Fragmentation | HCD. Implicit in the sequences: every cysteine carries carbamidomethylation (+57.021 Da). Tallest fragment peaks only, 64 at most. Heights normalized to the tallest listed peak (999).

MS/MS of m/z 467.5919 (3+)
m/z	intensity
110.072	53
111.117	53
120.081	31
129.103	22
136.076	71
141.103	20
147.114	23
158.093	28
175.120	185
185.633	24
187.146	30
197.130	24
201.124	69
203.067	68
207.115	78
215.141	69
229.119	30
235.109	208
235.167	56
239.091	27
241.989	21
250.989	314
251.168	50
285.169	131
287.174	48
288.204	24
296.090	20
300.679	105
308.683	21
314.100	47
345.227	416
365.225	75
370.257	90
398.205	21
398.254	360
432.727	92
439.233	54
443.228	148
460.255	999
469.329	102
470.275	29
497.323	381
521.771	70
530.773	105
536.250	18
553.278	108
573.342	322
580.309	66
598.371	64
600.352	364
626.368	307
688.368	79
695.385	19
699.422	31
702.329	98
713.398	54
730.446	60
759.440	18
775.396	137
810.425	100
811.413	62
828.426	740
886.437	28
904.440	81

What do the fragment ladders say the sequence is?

The uncharged mass of the precursor at m/z 467.5919 (3+) is 1399.754 Da.

y series (read from the C-terminus; start 19.018, water plus a proton):
y1 175.120: +156.102 = R
y2 288.204: +113.084 = L/I
y3 345.227: +57.023 = G
y4 460.255: +115.028 = a gap consistent with D
y5 573.342: +113.087 = L/I
y6 688.368: +115.026 = D
y7 775.396: +87.028 = S
y8 904.440: +129.044 = E
From: last y ion; to: whole peptide (MH+); difference: 496.32 = a stretch of undetermined residues

Take a proton (1.007) as the start and read the b series from the N-terminus:
b2 285.169: +284.162 = a gap that may be Q + R (this step gives no order)
b3 398.254: +113.085 = L/I
b4 497.323: +99.069 = V
b5 626.368: +129.045 = E
b6 713.398: +87.030 = S
b7 828.426: +115.028 = D

These steps get as far as (284.162 Da)LVESDL(115.028 Da)GLR, leaving the gaps open. L stands for leucine or isoleucine, which have the same mass.

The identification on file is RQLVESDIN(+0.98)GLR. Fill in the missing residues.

Gap 284.162 -> RQ (284.160)
Gap 115.028 -> N(+0.98) (115.027)
Whole peptide: calculated 1399.742 Da, measured 1399.754.

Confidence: 99%
What each peak is: 158.093 is y1-NH3, 175.120 is y1, 201.124 is internal VE-CO, 203.067 is internal SD, 229.119 is internal VE, 285.169 is b2, 287.174 is y5(2+), 288.204 is y2, 345.227 is y3, 370.257 is a3, 398.254 is b3, 443.228 is y4-NH3, 460.255 is y4, 469.329 is a4, 497.323 is b4, 573.342 is y5, 598.371 is a5, 626.368 is b5, 688.368 is y6, 695.385 is b6-H2O, 713.398 is b6, 775.396 is y7, 828.426 is b7, 886.437 is y8-H2O, 904.440 is y8